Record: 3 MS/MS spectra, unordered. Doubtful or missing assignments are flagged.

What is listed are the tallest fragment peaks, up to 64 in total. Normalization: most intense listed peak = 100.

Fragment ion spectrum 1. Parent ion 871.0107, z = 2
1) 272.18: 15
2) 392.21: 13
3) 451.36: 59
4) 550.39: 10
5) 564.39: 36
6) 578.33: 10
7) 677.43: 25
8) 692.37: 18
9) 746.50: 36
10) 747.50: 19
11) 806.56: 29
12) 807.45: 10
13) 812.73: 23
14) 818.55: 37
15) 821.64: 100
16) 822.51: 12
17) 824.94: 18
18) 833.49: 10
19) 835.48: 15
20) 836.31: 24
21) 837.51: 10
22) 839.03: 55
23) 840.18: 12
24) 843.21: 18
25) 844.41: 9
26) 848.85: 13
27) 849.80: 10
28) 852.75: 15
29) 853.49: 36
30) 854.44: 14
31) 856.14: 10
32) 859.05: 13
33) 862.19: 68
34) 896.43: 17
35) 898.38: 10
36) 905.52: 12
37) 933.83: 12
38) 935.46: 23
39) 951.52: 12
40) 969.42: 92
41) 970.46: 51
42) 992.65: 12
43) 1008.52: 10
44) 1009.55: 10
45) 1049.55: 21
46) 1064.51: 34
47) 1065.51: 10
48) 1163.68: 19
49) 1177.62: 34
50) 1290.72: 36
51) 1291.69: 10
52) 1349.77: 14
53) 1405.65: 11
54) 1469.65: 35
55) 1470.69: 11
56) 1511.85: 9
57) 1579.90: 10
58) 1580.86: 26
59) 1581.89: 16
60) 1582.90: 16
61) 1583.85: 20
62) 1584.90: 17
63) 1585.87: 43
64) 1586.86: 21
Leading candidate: (tmtpro)-SWNGSVEILK(tmtpro)
Conf.: 99%
Runners-up: -
Explained peaks: y1 = 451.36, y2 = 564.39, y3 = 677.43, y4 = 806.56, y5 = 905.52, y6 = 992.65, y7 = 1049.55, y8 = 1163.68, y9 = 1349.77, b1 = 392.21, b2 = 578.33, b3 = 692.37, b5 = 836.31, b6 = 935.46, b7 = 1064.51, b8 = 1177.62, b9 = 1290.72, a2 = 550.39, p-H2O^2 = 862.19, y4 13C = 807.45, b7 13C = 1065.51, b9 13C = 1291.69

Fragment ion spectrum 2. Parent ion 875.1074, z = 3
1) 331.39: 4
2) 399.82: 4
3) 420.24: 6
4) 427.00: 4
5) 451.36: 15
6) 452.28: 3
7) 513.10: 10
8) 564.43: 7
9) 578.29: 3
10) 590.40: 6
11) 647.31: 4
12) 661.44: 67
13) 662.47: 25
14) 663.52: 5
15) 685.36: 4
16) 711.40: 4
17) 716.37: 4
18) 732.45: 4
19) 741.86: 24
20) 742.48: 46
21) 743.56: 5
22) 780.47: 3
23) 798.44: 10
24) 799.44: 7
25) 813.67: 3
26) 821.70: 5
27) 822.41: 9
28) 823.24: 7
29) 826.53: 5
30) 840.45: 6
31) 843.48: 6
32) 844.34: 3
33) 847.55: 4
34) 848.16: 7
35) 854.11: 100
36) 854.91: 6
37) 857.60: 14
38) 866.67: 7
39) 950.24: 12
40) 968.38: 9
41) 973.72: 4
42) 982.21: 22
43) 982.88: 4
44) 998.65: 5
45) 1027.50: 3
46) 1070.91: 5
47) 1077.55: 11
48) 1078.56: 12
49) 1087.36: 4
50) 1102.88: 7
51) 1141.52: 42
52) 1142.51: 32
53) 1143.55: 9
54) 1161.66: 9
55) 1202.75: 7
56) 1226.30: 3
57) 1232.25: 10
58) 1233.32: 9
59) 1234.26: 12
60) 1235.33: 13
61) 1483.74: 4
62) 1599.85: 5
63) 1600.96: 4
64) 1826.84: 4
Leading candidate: (tmtpro)-DSATM(ox)SLDPEEEAEHPIK(tmtpro)
Conf.: 99%
Runners-up: -
Explained peaks: y1 = 451.36, y2 = 564.43, y3 = 661.44, y3^2 = 331.39, y4 = 798.44, y4^2 = 399.82, y6 = 998.65, y10^2 = 741.86, b1 = 420.24, b3 = 578.29, b8 = 1141.52, b15^2 = 982.21, y4-H2O = 780.47, y1 13C = 452.28, y3 13C = 662.47, b8 13C = 1142.51

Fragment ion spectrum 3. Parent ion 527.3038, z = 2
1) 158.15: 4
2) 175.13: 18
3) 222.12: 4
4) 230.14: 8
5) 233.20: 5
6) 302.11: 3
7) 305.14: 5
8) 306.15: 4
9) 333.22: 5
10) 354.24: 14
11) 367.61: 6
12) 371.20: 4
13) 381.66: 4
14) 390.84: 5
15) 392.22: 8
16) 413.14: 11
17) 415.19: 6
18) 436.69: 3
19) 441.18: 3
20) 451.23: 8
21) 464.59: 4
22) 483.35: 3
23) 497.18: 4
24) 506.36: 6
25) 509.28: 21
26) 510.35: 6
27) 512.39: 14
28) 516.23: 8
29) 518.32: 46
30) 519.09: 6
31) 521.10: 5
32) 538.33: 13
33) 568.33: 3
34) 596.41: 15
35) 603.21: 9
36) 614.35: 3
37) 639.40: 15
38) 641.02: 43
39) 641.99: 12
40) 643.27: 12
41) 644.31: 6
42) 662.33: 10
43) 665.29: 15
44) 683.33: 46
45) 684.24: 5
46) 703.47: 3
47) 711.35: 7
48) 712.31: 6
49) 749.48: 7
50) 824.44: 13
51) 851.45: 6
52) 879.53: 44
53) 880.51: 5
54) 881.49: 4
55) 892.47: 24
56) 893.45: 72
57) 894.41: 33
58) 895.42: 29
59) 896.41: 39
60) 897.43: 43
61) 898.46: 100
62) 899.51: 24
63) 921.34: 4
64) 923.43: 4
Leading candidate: (tmtpro)-SGFSPVR
Conf.: 80%
Runners-up: -
Explained peaks: y1 = 175.13, y3 = 371.20, y6 = 662.33, b1 = 392.22, b3 = 596.41, b4 = 683.33, b6 = 879.53, y1-NH3 = 158.15, y3-NH3 = 354.24, y4-NH3 = 441.18, b4-H2O = 665.29, a3 = 568.33, p-H2O^2 = 518.32, b4 13C = 684.24, b6 13C = 880.51

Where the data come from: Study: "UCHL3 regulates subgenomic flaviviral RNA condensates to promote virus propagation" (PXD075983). The sample originates from Homo sapiens. Conditions of this sample: strain: HEK293; material: streptavidin pulldown of cell lysate; extract: biotinylated proteins (BASU proximity labelling, streptavidin enrichment); mixed conditions: ZIKV sfRNA-BoxB or control RNA motif, Zika virus or mock infection. The protease here was trypsin. Spectra from Q Exactive HF, fragmentation method CID. MS2 resolution: low (0.5 m/z tolerance).